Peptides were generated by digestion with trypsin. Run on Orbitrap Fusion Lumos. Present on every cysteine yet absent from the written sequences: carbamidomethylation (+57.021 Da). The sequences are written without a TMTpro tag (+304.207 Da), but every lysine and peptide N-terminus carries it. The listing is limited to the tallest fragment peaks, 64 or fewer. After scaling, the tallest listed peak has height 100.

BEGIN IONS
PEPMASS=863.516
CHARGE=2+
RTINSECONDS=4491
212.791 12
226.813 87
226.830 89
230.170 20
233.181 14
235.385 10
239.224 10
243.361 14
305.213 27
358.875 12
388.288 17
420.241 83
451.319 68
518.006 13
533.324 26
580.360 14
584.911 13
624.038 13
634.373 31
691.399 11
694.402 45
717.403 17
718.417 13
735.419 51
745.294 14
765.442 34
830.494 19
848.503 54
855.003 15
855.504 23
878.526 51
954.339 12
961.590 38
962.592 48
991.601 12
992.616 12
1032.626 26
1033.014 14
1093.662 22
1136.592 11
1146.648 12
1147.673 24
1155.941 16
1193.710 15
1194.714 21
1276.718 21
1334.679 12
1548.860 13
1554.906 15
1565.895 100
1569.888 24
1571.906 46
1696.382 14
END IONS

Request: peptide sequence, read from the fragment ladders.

Taking the precursor at m/z 863.516 with its charge of 2+, we get a neutral mass of 1725.017 Da.

y series (read from the C-terminus; start 19.018, water plus a proton):
y1 451.319: +432.301 = K(+304.21)
y2 580.360: +129.041 = E
y3 694.402: +114.042 = N
y4 765.442: +71.040 = A
y5 878.526: +113.084 = L/I
y6 991.601: +113.075 = L/I
y8 1193.710: +202.109 = perhaps T + T
How far from the last y ion to MH+? 532.31 = a gap, perhaps D + L/I, or E + V, or M + P, after taking off the terminal +304.21

b series read N-terminus first; origin at a proton (1.007):
b1 420.241: +419.234 = D with the terminal +304.21
b2 533.324: +113.083 = L/I
b3 634.373: +101.049 = T
b4 735.419: +101.046 = T
b5 848.503: +113.084 = L/I
b6 961.590: +113.087 = L/I
b7 1032.626: +71.036 = A
Difference between MH+ less water and the last b ion: 675.39 = a gap (residues unknown)

Spectrum assigned to DITTILANEK (calc. 1725.017 Da). The ladders do not distinguish L from I.

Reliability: 99%
Labelled peaks:
b1+: 420.241
y1+: 451.319
b5+: 848.503
b4+: 735.419
y5+: 878.526
y3+: 694.402
b6+: 961.590
y4+: 765.442
b3+: 634.373
tag ion: 305.213
b2+: 533.324
b7+: 1032.626
precursor-NH3++ isotope: 855.504
y8+ isotope: 1194.714
b5-H2O+: 830.494
b4-H2O+: 717.403
precursor-NH3++: 855.003
y8+: 1193.710
y2+: 580.360
y6+: 991.601